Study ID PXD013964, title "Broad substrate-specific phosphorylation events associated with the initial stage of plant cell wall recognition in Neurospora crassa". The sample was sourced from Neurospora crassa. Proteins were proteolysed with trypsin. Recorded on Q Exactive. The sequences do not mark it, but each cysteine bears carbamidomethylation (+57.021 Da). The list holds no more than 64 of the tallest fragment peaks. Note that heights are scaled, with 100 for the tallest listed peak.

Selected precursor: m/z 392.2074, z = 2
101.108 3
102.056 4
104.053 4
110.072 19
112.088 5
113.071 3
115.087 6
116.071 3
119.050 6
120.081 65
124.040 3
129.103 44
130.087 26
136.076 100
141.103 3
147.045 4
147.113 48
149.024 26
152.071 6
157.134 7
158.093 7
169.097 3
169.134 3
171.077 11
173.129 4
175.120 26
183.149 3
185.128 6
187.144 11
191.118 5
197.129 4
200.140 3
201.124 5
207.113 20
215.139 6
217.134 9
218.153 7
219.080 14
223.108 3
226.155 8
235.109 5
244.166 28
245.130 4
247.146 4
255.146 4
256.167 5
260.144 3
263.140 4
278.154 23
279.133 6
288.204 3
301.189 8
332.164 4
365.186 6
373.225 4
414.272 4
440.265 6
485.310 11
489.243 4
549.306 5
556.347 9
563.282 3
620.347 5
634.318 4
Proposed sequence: YAAIM[Oxidation]AK
Match confidence: firm, 98%
Other possibilities: n/a
Modified residues: oxidation on M5 | Molecular formula: C35H58N8O10S | Intensity explained: 49% | Source protein: Mitochondrial export translocase Oxa1 (oxa-1, Q7RVX1) | Location: 188-194 | Protein's organism: Neurospora crassa | Order taken from the database: A3-I4
Explained peaks:
imm(Y) 136.076
y1 147.113
y1-H2O 129.103
y1-NH3 130.087
a3 278.154
a2 207.113
y5-CH4SO 485.310
y6-CH4SO 556.347
y3-CH4SO 301.189
y2 218.153
y3 365.186
y5 549.306
y2-NH3 201.124
y6 620.347
AAI internal 256.167
b2 235.109
imm(M) 104.053
AIM[Oxidation] internal 332.164
y4-CH4SO 414.272
imm(K) 101.108
y2-H2O 200.140